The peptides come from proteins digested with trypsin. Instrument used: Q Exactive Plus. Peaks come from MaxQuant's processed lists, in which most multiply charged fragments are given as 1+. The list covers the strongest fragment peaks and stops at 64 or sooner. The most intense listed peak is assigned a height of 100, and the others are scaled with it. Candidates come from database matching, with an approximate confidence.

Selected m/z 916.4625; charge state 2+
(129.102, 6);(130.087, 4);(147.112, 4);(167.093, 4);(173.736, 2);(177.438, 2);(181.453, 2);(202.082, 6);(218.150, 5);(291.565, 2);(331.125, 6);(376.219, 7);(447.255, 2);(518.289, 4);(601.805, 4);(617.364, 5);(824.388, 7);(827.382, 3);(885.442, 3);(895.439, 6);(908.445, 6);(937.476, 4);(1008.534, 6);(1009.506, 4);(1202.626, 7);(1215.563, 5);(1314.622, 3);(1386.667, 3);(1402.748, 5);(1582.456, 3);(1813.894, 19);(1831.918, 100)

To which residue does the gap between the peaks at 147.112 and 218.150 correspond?
The gap is 71.038, which matches alanine (A), residue mass 71.037.

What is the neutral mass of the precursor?
Computed: 1830.910 Da. Method: (m/z − 1.00728) × 2.

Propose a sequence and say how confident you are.
* NSEVSLH(+57.02)IYDVAAGTAK (0.90)

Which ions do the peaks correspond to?
mz,ion
129.102,y1-H2O
130.087,y1-NH3
147.112,y1
202.082,b2
218.150,y2
331.125,b3
376.219,y4
447.255,y5
518.289,y6
601.805,y11(2+)
617.364,y7
824.388,b7
895.439,y9
937.476,b8
1008.534,y10
1202.626,y11
1215.563,b10
1314.622,b11
1402.748,y13
1831.918,prec